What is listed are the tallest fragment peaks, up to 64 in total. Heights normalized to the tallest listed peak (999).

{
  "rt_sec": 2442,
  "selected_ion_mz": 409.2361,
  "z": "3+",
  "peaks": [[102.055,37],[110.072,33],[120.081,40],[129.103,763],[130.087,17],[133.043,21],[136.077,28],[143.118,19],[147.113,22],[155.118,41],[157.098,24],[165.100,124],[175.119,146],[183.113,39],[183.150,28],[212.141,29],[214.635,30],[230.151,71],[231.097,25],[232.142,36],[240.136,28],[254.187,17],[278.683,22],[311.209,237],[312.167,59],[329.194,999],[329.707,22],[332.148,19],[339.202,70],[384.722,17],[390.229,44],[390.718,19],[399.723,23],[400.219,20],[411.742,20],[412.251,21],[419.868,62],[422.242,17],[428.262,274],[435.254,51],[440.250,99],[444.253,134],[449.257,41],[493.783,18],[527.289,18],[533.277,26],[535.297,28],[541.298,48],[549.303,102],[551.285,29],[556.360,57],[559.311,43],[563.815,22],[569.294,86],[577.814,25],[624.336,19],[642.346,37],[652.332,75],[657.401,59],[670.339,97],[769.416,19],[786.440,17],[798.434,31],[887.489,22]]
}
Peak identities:
  329.194 y3
  129.103 a2
  428.262 y4
  311.209 a4
  175.119 y1
  444.253 y8++
  165.100 y3++
  440.250 b5
  670.339 b7
  569.294 b6
  652.332 b7-H2O
  230.151 internal TK
  339.202 b4
  657.401 y6
  312.167 y3-NH3
  556.360 y5
  435.254 y8-H2O++
  541.298 a6
  390.229 y11+++
  449.257 b9++
  155.118 internal VT[Dehydrated]-CO
  183.113 internal VT[Dehydrated]
  642.346 a7
  102.055 immonium E
  232.142 y2
  798.434 b8
  214.635 y4++
  212.141 a3
  551.285 b6-H2O
  240.136 b3
  535.297 y10++
  231.097 internal TE
  157.098 b2
  399.723 b8++
  887.489 y8
  278.683 y5++
  769.416 y7-NH3
  390.718 b8-H2O++
  332.148 internal TET
  493.783 y9++
  384.722 y7-H2O++
  786.440 y7
  422.242 b5-H2O
Proposed peptide: GVT[Dehydrated]VTETKVPGR (90%)
Chemical formula: C53H92N16O17
Error: +3.1 ppm
Bonds covered: 11 of 11
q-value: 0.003
Measured neutral mass: 1224.686 Da
Order not shown by the fragments: none

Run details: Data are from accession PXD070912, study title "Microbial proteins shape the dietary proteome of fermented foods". The sample: material: tempeh; extract: SDS lysate, S-Trap tryptic peptides. enzyme=trypsin. Data were collected with HCD fragmentation on Orbitrap Exploris 480.